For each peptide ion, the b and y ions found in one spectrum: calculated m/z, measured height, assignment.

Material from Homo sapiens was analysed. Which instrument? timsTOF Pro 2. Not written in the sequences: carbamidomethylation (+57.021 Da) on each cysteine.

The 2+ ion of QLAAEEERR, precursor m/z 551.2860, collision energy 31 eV
313.187	61	b3
331.220	42	y2
589.305	98	y4
642.309	100	b6
718.348	39	y5
789.385	71	y6
860.422	40	y7
927.453	84	b8

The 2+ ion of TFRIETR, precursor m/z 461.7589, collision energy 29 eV
249.123	20	b2
276.167	50	y2
405.209	61	y3
405.224	60	b3
518.293	100	y4
518.309	37	b4
647.351	86	b5
748.399	11	b6

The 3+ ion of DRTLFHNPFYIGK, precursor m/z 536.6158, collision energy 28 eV
385.701	21	b6^2
442.722	40	b7^2
480.282	37	y4
486.267	24	b4
491.249	100	b8^2
564.783	35	b9^2
627.350	28	y5
633.336	47	b5
646.315	56	b10^2
770.394	69	b6
884.437	10	b7

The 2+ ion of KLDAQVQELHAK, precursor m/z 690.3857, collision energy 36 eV
355.209	40	y3
357.213	47	b3
428.250	79	b4
468.293	47	y4
556.309	27	b5
597.336	69	y5
655.377	59	b6
725.394	100	y6
783.436	88	b7
824.462	13	y7
912.479	32	b8
952.521	74	y8
1023.558	78	y9
1025.563	13	b9
1138.585	45	y10
1162.621	14	b10
1251.669	28	y11

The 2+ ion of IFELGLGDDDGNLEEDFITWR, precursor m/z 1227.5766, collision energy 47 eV
361.198	53	y2
390.202	35	b3
462.246	100	y3
503.286	33	b4
560.308	14	b5
575.330	32	y4
673.392	86	b6
722.398	15	y5
837.425	65	y6
960.467	38	b9
966.468	15	y7
1075.494	58	b10
1095.510	35	y8
1208.595	17	y9
1322.638	33	y10
1359.643	36	b13
1379.659	14	y11
1488.685	29	b14

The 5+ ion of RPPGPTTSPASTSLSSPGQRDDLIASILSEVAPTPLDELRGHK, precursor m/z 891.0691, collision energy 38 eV
481.756	64	b10^2
631.846	100	y11^2
667.365	86	y12^2
675.854	95	b14^2
716.899	52	y13^2
719.370	73	b15^2
762.886	18	b16^2
781.420	17	y14^2
794.416	47	b8
824.936	17	y15^2
854.448	77	y7
881.478	64	y16^2
938.020	35	y17^2
962.505	32	b10
981.536	53	y18^2
1064.585	79	y9
1073.597	58	y20^2
1097.030	15	b22^2
1153.572	15	b23^2
1289.149	18	b26^2
1333.722	56	y12
1345.691	38	b27^2

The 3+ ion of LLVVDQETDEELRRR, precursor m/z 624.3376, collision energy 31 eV
227.175	75	b2
300.706	41	y4^2
326.244	74	b3
331.220	52	y2
425.312	63	b4
429.749	100	y6^2
487.262	39	y7^2
537.786	40	y8^2
540.339	30	b5
602.307	55	y9^2
666.337	51	y10^2
723.850	69	y11^2
729.448	10	y5
773.384	42	y12^2
822.919	35	y13^2
879.461	31	y14^2
973.517	48	y7
1331.666	9	y10

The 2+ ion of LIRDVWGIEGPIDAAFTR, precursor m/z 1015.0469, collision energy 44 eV
383.277	22	b3
565.309	96	y5
947.495	100	y9
953.557	51	b8
1082.599	49	b9
1464.785	22	b13

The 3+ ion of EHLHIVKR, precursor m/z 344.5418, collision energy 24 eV
267.109	64	b2
303.214	55	y2
380.193	88	b3
402.282	100	y3
515.366	88	y4
517.252	39	b4
652.425	61	y5
765.509	91	y6

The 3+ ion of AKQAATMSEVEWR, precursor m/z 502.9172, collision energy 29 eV
200.139	33	b2
295.158	34	y4^2
328.198	62	b3
361.198	23	y2
399.235	30	b4
490.241	57	y3
554.758	9	y9^2
571.320	40	b6
589.309	100	y4
702.360	22	b7
718.352	62	y5
718.354	48	y12^2
789.392	57	b8
805.384	81	y6
918.435	37	b9
936.424	22	y7
1037.472	10	y8

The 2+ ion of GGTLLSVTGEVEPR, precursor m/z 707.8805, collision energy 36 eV
216.098	66	b3
272.172	95	y2
329.182	92	b4
401.214	26	y3
442.266	48	b5
500.283	55	y4
629.325	15	y5
686.347	65	y6
787.394	100	y7
886.463	24	y8
973.495	77	y9
1086.579	56	y10

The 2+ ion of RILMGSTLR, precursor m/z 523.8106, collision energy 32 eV
533.304	71	y5
571.338	15	b5
664.345	31	y6
759.418	100	b7
777.429	77	y7
890.513	22	y8